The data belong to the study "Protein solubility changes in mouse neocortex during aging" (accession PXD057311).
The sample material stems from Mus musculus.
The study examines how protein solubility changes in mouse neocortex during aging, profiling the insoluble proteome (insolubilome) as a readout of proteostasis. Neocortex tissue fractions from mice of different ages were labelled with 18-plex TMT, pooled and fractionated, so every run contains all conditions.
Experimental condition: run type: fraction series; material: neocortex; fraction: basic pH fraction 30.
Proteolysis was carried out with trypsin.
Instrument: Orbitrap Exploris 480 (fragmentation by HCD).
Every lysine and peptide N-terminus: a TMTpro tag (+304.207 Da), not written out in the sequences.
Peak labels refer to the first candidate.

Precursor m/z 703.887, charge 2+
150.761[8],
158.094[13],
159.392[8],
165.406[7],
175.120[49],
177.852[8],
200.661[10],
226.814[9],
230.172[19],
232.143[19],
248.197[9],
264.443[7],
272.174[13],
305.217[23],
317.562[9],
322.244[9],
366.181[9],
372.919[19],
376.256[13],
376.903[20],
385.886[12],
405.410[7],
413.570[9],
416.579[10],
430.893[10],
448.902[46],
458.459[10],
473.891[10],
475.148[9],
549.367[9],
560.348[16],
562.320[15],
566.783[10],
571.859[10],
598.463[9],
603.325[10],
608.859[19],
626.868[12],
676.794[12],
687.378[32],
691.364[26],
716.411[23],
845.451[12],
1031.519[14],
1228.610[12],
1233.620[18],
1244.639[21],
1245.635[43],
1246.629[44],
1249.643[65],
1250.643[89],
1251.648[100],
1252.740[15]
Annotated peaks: 175.12 y1 +R, 603.33 y5, 716.41 y6 +I, 845.45 y7 +E, 1031.52 y9 +GE, 376.26 b1 +A, 562.32 b3 +GE, 691.36 b4 +E, 158.09 y1-NH3, 305.22 intact tag
Potential peptides:
  AGEEITQAQR (99%)
PTMs: only the fixed ones
Elemental formula: C52[13C]7H100N16[15N]2O21
Theoretical neutral mass: 1405.7486 Da
Share of listed intensity explained: 19%
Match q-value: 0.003
Source protein: Neutrophil cytosol factor 1 (Ncf1, Q09014)
Residues: 283-292
Taxon: Mus musculus
Precursor neutral mass: 1405.759 Da